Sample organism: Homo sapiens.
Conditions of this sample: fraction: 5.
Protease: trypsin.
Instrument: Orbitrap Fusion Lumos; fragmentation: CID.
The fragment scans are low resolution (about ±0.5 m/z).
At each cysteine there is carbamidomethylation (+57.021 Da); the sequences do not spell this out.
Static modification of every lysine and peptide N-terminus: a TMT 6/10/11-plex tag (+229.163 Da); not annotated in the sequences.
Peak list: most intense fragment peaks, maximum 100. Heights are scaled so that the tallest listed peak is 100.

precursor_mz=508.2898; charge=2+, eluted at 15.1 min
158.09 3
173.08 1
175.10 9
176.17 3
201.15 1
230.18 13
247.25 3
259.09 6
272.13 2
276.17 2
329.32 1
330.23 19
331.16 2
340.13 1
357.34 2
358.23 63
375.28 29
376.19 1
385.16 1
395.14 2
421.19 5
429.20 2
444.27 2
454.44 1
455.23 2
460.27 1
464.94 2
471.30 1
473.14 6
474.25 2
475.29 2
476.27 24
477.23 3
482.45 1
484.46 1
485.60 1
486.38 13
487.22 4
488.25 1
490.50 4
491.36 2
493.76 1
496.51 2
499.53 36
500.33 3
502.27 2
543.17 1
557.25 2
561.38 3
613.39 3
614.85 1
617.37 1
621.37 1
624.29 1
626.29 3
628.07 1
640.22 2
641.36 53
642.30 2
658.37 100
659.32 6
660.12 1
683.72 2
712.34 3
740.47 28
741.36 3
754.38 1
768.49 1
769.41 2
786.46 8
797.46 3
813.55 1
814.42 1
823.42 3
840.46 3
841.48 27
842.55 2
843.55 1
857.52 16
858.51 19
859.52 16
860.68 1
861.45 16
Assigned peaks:
y1 +R: 175.10
y3 +VT: 375.28
y5 +GE: 561.38
y6 +P: 658.37
b1 +Q: 358.23
b4 +PGE: 641.36
b5 +V: 740.47
b6 +T: 841.48
y1-NH3: 158.09
y2-NH3: 259.09
y4-H2O: 486.38
b6-H2O: 823.42
a1: 330.23
a4: 613.39
p-H2O(2+): 499.53
y3 iso1: 376.19
b4 iso1: 642.30
y6 iso1: 659.32
b5 iso1: 741.36
b6 iso1: 842.55
Best match: QPGEVTR
Probability correct: 98%
Modifications: only the fixed ones
Theoretical neutral mass: 1014.5661 Da
Species: Homo sapiens
Order taken from the database: G3-E4